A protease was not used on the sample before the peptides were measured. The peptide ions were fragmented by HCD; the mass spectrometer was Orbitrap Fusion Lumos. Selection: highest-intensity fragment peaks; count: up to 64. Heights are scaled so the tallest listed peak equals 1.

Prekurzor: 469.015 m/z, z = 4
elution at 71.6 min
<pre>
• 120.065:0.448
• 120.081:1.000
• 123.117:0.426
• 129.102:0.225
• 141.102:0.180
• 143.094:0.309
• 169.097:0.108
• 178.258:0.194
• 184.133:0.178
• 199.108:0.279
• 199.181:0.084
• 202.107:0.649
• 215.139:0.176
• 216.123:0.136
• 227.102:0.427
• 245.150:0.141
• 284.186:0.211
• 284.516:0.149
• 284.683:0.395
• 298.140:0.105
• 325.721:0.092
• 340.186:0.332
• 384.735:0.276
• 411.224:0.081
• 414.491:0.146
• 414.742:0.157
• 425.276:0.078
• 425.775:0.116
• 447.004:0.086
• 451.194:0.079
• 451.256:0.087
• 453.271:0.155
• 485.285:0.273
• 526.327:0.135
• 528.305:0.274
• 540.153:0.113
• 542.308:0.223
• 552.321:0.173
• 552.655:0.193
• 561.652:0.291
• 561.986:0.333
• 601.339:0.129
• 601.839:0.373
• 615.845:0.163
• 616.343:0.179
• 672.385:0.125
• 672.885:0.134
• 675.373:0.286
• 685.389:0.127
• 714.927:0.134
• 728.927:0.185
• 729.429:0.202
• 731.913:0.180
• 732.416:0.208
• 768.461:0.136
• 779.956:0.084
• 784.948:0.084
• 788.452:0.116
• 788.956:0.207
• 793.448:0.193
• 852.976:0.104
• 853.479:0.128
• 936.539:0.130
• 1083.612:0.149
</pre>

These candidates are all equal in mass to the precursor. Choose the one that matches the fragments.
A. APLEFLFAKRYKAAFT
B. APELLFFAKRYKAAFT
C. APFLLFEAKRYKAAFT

B
Per candidate, the matched b and y ions number 8 for A, 11 for B and 5 for C.

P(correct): 99%
Ion assignments: 120.065 = y1, 528.305 = y9++, 601.839 = y10++, 675.373 = y11++, 731.913 = y12++, 788.452 = y13++, 852.976 = y14++, 601.339 = y15+++, 451.256 = y15++++, 169.097 = b2, 298.140 = b3, 411.224 = b4, 141.102 = a2, 340.186 = int(PEL), 453.271 = int(PELL), 120.081 = immonium F, 732.416 = y12++ 13C, 788.956 = y13++ 13C, 853.479 = y14++ 13C